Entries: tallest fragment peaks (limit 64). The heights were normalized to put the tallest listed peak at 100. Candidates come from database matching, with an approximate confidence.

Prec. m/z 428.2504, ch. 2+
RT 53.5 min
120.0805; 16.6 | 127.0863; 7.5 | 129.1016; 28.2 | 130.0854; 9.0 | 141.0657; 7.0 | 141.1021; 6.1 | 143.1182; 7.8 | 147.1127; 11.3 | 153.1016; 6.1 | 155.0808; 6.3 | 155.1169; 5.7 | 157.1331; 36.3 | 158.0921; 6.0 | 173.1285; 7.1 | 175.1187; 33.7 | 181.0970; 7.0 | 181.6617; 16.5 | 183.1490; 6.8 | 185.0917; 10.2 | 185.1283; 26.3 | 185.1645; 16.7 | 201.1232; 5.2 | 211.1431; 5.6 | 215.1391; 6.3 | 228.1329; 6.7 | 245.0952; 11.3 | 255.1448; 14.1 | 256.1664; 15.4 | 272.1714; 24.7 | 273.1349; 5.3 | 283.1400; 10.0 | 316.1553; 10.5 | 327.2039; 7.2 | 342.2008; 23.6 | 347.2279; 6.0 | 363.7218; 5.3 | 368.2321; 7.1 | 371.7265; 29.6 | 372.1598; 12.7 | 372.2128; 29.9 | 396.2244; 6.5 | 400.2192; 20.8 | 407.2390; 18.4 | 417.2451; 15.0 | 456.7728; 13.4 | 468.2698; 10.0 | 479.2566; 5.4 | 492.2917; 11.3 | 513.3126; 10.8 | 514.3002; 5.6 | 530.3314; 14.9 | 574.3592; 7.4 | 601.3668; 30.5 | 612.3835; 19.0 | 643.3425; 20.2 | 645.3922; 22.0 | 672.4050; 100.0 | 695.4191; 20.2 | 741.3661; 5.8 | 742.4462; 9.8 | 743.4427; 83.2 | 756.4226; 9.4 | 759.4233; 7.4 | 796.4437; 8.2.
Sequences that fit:
- VLEIEPR | 98%
Molecular formula: C38H66N10O12
Error: +0.1 ppm
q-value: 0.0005
Taxon: Mycobacterium tuberculosis
Measured neutral mass: 854.486 Da
Residues whose order the peaks leave open: I4-E5
Fragment ions:
120.0805; 16.6 = none | 127.0863; 7.5 = none | 129.1016; 28.2 = none | 130.0854; 9.0 = none | 141.0657; 7.0 = none | 141.1021; 6.1 = none | 143.1182; 7.8 = none | 147.1127; 11.3 = none | 153.1016; 6.1 = none | 155.0808; 6.3 = none | 155.1169; 5.7 = none | 157.1331; 36.3 = none | 158.0921; 6.0 = y1-NH3 | 173.1285; 7.1 = none | 175.1187; 33.7 = y1 | 181.0970; 7.0 = none | 181.6617; 16.5 = none | 183.1490; 6.8 = none | 185.0917; 10.2 = none | 185.1283; 26.3 = none | 185.1645; 16.7 = a2 | 201.1232; 5.2 = none | 211.1431; 5.6 = none | 215.1391; 6.3 = none | 228.1329; 6.7 = none | 245.0952; 11.3 = none | 255.1448; 14.1 = y2-NH3 | 256.1664; 15.4 = none | 272.1714; 24.7 = y2 | 273.1349; 5.3 = none | 283.1400; 10.0 = none | 316.1553; 10.5 = none | 327.2039; 7.2 = none | 342.2008; 23.6 = b3 | 347.2279; 6.0 = none | 363.7218; 5.3 = none | 368.2321; 7.1 = none | 371.7265; 29.6 = none | 372.1598; 12.7 = none | 372.2128; 29.9 = none | 396.2244; 6.5 = none | 400.2192; 20.8 = none | 407.2390; 18.4 = none | 417.2451; 15.0 = none | 456.7728; 13.4 = none | 468.2698; 10.0 = none | 479.2566; 5.4 = none | 492.2917; 11.3 = none | 513.3126; 10.8 = none | 514.3002; 5.6 = y4 | 530.3314; 14.9 = none | 574.3592; 7.4 = none | 601.3668; 30.5 = none | 612.3835; 19.0 = none | 643.3425; 20.2 = y5 | 645.3922; 22.0 = none | 672.4050; 100.0 = none | 695.4191; 20.2 = none | 741.3661; 5.8 = none | 742.4462; 9.8 = none | 743.4427; 83.2 = none | 756.4226; 9.4 = y6 | 759.4233; 7.4 = none | 796.4437; 8.2 = none.
Probably mixed in: IAAAIIER (2+), giving 185.1283 = b2; 256.1664 = b3; 327.2039 = b4; 417.2451 = y3; 530.3314 = y4; 601.3668 = y5; 672.4050 = y6; 743.4427 = y7

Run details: The biological material was derived from Mycobacterium tuberculosis H37Rv. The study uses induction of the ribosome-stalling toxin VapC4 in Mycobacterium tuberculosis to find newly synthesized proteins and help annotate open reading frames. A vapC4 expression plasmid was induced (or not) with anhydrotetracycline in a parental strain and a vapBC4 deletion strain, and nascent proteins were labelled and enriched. Peptides were generated by digestion with trypsin. Note that the instrument was Orbitrap Eclipse.